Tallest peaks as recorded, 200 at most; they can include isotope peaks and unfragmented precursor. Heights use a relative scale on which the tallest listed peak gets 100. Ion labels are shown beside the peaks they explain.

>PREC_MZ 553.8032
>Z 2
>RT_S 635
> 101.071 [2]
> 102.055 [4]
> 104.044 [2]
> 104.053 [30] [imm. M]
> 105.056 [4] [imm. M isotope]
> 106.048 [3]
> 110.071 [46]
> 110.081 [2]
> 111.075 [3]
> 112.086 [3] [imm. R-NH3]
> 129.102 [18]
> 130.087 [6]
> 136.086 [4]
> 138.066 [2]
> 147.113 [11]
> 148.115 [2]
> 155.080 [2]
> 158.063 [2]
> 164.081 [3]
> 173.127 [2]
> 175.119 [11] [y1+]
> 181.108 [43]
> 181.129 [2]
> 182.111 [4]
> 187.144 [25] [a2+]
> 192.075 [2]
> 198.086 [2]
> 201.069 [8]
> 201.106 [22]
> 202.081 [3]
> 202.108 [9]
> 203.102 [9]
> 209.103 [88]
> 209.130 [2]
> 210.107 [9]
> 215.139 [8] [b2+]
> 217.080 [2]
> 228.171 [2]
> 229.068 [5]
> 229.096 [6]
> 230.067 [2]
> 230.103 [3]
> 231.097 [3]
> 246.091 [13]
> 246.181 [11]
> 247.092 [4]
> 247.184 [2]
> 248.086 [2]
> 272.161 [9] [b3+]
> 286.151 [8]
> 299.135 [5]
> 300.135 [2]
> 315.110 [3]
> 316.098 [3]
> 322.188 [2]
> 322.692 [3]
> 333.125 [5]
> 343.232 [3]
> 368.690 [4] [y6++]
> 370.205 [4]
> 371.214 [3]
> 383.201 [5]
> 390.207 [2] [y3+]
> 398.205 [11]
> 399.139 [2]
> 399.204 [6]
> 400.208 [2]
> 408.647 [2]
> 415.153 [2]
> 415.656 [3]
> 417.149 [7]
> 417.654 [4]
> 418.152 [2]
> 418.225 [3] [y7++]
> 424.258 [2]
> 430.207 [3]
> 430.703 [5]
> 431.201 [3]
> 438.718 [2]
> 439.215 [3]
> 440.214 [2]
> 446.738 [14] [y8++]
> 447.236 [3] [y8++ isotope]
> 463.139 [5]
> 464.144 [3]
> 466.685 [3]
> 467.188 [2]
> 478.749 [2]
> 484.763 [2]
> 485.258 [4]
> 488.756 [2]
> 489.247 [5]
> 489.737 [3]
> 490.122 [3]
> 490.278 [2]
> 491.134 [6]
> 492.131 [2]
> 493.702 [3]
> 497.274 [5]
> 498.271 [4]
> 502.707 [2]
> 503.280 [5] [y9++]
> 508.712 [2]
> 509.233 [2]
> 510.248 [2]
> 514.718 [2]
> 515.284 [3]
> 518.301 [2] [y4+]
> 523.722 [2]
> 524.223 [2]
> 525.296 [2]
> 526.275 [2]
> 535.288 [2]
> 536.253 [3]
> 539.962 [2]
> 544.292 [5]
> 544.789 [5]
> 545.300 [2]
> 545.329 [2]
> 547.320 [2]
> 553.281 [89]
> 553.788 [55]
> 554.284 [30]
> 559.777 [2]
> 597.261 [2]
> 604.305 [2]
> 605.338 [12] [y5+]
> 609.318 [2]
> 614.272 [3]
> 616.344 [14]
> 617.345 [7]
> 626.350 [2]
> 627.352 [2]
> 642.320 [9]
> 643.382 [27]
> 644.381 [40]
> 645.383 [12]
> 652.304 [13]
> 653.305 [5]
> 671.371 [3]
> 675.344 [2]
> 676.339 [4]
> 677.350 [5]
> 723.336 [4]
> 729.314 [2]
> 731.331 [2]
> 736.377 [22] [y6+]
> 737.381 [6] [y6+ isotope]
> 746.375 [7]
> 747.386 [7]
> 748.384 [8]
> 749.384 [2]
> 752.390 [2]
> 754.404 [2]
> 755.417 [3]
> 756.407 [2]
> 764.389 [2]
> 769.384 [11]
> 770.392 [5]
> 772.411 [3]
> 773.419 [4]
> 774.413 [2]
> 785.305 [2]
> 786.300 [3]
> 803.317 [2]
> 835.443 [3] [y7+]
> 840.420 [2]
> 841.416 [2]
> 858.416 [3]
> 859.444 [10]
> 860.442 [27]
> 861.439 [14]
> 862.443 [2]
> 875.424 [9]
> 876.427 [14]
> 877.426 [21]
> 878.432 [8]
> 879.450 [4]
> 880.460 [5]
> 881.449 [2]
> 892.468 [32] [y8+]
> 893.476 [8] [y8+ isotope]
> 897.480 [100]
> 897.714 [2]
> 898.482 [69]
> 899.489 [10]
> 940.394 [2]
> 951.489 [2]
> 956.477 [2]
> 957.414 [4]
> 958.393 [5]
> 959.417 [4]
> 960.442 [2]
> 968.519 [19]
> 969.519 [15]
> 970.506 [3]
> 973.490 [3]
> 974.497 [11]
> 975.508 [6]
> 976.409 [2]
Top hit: TLGVMSKNTR
Probability correct: 0.99
PTMs: none
Calculated mass: 1105.5914 Da
Precursor mass error: +0.4 ppm
Explained intensity: 13%
Bond coverage: 8 of 9
Protein's organism: Akkermansia muciniphila
Neutral mass: 1105.592 Da

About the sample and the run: organism=Akkermansia muciniphila ATCC BAA-835. Conditions of this sample: strain: MucT (ATCC BAA-835); material: cells; medium: basal medium; treatment: vehicle control; time: 12 h. Proteolysis: trypsin. MS instrument: Orbitrap Exploris 480 | fragmentation: HCD.